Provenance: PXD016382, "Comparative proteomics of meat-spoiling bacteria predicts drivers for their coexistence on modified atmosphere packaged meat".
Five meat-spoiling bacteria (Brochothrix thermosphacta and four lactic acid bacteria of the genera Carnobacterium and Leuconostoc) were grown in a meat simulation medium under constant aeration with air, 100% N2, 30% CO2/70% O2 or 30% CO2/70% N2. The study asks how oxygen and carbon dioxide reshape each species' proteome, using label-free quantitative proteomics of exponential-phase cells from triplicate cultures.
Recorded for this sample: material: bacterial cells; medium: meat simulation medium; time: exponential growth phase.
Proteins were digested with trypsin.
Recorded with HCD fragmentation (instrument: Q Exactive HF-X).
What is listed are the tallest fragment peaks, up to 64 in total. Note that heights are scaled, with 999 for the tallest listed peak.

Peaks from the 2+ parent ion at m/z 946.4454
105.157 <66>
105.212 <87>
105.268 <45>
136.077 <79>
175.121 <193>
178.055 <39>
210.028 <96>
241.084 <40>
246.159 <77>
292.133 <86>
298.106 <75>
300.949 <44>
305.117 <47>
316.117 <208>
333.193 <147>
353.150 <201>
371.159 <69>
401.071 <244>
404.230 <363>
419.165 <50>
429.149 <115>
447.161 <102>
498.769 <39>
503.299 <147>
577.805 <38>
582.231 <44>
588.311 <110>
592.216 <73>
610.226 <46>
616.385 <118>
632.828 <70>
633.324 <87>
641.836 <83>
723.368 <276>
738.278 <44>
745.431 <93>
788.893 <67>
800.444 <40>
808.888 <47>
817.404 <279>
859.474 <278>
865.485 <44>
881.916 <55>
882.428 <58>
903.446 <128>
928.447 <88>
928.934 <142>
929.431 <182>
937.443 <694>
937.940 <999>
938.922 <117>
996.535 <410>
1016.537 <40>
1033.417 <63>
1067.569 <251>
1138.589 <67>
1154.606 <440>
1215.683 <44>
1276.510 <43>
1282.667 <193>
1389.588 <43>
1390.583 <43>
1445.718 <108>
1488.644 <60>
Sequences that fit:
* EEGMYQSAHNELVASAR: 0.99
PTMs: none
Elemental formula: C78H122N24O29S
Calculated monoisotopic mass: 1890.8530 Da
Explained intensity: 77%
Residues whose order the peaks leave open: none
Peak labels:
175.121,y1
246.159,y2
333.193,y3
404.230,y4
503.299,y5
616.385,y6
745.431,y7
859.474,y8
996.535,y9
498.769,y9(2+)
1067.569,y10
1154.606,y11
577.805,y11(2+)
1282.667,y12
641.836,y12(2+)
1445.718,y13
723.368,y13(2+)
788.893,y14(2+)
817.404,y15(2+)
881.916,y16(2+)
316.117,b3
447.161,b4
610.226,b5
738.278,b6
1033.417,b9
1276.510,b11
1389.588,b12
1488.644,b13
632.828,y12-H2O(2+)
633.324,y12-NH3(2+)
808.888,y15-NH3(2+)
241.084,b2-H2O
298.106,b3-H2O
429.149,b4-H2O
592.216,b5-H2O
419.165,a4
582.231,a5
937.443,precursor-H2O(2+)
937.940,precursor-NH3(2+)
292.133,internal YQ
136.077,imm Y
1390.583,b12 iso1